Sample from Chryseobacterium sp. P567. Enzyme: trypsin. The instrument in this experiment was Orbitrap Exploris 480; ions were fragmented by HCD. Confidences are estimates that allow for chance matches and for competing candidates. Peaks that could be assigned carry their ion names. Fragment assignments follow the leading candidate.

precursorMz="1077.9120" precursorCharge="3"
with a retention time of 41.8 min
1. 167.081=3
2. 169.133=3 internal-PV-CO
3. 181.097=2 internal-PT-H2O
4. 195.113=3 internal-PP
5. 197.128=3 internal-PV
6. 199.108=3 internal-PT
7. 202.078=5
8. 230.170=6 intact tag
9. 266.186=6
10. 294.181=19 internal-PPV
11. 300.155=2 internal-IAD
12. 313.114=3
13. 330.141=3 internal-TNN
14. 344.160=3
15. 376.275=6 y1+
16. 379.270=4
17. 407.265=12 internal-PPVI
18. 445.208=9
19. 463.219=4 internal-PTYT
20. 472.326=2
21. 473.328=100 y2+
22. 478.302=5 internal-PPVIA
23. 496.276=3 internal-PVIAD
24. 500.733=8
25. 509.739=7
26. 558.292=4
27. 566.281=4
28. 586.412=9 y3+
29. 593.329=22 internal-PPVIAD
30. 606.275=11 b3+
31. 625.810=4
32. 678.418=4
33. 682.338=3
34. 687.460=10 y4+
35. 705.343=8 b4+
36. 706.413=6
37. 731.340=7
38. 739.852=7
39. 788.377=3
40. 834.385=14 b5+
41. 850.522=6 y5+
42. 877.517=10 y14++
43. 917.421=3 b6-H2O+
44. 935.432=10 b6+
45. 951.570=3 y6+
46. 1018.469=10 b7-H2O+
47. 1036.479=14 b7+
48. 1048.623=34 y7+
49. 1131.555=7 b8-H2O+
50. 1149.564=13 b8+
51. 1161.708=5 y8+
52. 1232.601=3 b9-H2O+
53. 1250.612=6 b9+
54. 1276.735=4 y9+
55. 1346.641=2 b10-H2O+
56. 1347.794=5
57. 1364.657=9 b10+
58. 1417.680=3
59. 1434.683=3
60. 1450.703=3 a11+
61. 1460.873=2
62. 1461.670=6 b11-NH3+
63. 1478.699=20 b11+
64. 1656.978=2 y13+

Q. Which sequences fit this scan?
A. [TMT6plex]-TC[Carbamidomethyl]DVETTITNNPPVIADLPTYTIPK[TMT6plex] - high

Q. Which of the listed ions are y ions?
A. y1, y2, y3, y4, y5, y6, y7, y8, y9, y13 and y14.

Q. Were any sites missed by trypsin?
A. It has none.

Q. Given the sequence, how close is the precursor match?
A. Referenced to the computed m/z of 1077.9123, the error is -0.3 ppm.